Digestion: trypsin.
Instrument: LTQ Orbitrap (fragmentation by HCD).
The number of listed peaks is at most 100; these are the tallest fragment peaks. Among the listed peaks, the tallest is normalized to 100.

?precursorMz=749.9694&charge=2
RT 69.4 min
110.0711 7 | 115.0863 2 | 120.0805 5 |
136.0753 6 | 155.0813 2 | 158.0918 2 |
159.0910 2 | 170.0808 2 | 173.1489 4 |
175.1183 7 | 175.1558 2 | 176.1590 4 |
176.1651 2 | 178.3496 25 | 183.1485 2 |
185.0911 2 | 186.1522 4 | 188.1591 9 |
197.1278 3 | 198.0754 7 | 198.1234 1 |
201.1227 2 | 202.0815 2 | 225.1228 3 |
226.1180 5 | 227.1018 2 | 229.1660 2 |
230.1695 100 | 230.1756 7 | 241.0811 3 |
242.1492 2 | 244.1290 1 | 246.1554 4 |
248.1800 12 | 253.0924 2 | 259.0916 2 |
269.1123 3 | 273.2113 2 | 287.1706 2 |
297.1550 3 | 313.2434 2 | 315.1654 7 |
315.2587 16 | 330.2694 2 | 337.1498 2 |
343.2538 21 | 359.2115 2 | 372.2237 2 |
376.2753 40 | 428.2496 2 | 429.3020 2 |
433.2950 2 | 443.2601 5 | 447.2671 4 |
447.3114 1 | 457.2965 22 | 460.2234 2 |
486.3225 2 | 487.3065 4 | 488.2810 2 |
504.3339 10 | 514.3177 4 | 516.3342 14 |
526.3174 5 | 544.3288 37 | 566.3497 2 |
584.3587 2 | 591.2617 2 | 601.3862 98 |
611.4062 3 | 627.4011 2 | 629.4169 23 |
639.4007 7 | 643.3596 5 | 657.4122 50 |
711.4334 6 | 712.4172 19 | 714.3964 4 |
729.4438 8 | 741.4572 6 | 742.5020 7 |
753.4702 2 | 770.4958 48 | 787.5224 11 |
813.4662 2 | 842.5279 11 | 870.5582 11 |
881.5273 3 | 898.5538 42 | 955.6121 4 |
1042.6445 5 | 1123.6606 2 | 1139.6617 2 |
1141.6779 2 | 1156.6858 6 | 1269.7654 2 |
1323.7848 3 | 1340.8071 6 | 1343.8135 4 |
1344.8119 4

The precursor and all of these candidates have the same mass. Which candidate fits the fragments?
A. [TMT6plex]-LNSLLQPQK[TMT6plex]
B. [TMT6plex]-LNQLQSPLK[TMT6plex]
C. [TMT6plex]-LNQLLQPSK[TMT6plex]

A. Matched b and y ions by option: 15 for A, 6 for B and 6 for C.

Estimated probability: 0.99
Ion assignments: 198.1234 internal QP-CO, 201.1227 internal SL, 202.0815 internal NS, 226.1180 internal QP, 230.1695 whole tag, 242.1492 internal LQ, 297.1550 internal NSL-H2O, 315.1654 internal NSL, 315.2587 a1, 343.2538 b1, 376.2753 y1, 428.2496 internal NSLL, 429.3020 a2, 457.2965 b2, 486.3225 y2-H2O, 487.3065 y2-NH3, 504.3339 y2, 516.3342 a3, 526.3174 b3-H2O, 544.3288 b3, 584.3587 y3-NH3, 601.3862 y3, 629.4169 a4, 639.4007 b4-H2O, 657.4122 b4, 711.4334 y4-H2O, 712.4172 y4-NH3, 729.4438 y4, 741.4572 prec-NH3^2, 742.5020 a5, 753.4702 b5-NH3, 770.4958 b5, 842.5279 y5, 870.5582 a6, 881.5273 b6-NH3, 898.5538 b6, 955.6121 y6, 1042.6445 y7, 1123.6606 b8, 1139.6617 y8-NH3, 1156.6858 y8